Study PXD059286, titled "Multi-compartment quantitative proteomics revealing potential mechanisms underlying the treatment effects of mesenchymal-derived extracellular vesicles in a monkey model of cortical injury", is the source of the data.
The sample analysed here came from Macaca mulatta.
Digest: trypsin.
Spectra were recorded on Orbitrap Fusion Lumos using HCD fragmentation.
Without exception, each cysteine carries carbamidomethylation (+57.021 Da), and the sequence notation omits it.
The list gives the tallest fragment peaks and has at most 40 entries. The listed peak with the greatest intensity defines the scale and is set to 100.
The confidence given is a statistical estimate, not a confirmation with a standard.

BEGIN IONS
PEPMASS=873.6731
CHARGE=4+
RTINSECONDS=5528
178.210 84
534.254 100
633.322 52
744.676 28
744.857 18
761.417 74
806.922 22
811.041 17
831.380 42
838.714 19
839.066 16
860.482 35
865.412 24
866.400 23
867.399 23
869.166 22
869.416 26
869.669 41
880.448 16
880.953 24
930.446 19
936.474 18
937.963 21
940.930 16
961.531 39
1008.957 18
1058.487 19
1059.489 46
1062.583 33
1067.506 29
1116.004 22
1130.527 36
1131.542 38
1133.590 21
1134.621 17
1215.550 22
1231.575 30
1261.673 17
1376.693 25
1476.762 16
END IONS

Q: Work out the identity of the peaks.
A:
534.25 y4
633.32 y5
761.42 y6
860.48 y7
961.53 y8
1062.58 y9
1261.67 y11
1376.69 y12
806.92 y14²⁺
880.45 y15²⁺
937.96 y16²⁺
831.38 b6
930.45 b7
1059.49 b8
1130.53 b9
1231.58 b10
744.86 b12²⁺
1008.96 b16²⁺
1058.49 b17²⁺
1116.00 b18²⁺
1215.55 b20²⁺
869.17 parent-H2O⁴⁺
869.42 parent-NH3⁴⁺
869.67 parent-NH3⁴⁺ 13C
880.95 y15²⁺ 13C

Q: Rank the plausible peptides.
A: WERPFDVEATKEEDFHVDQATTVKVPMMR (secure, 99%)

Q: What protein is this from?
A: Alpha-1-antitrypsin (SERPINA1, F6U0C8), residues 258 to 286 (other genes whose proteins hold it: 1).

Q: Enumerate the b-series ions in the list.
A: b6, b7, b8, b9, b10, b12, b16, b17, b18 and b20.